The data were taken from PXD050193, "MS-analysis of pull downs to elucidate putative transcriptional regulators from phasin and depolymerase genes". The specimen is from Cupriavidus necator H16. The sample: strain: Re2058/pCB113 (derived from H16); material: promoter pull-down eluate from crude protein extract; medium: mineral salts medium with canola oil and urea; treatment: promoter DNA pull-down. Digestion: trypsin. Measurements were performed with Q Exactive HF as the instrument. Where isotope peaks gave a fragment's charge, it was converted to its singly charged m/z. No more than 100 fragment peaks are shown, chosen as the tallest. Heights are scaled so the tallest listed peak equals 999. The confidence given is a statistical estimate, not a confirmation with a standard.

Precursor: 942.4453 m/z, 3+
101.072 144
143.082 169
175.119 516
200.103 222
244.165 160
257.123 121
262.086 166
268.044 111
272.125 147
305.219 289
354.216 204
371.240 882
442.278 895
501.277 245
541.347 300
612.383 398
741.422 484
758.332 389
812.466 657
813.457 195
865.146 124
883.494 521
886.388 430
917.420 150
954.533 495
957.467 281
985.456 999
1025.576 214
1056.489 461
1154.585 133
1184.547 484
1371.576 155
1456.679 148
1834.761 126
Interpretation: [+42.0106]-ERDESVQVAQGEGDEEAAAAEAVAPVR
Conf.: 85%
Not ruled out: none in contention
Chemical formula: C115H185N35O48 | Theoretical neutral mass: 2824.3111 Da | Intensity explained: 82% | Bonds covered: 15 of 26 | Source protein: Ribonuclease E (cafA2, Q0K8K8) | Position in protein: 802-828 | Measured neutral mass: 2824.314 Da | Order not fixed by the main ion series: E1-V6, G11-E16, P25-V26
Annotation: 101.072 is imm. Q, 143.082 is int AA, 175.119 is y1, 200.103 is int AQ, 257.123 is int AQG, 272.125 is int EAA, 354.216 is y3-NH3, 371.240 is y3, 442.278 is y4, 541.347 is y5, 612.383 is y6, 741.422 is y7, 758.332 is b6, 812.466 is y8, 883.494 is y9, 886.388 is b7, 954.533 is y10, 957.467 is a8, 985.456 is b8, 1025.576 is y11, 1056.489 is b9, 1184.547 is b10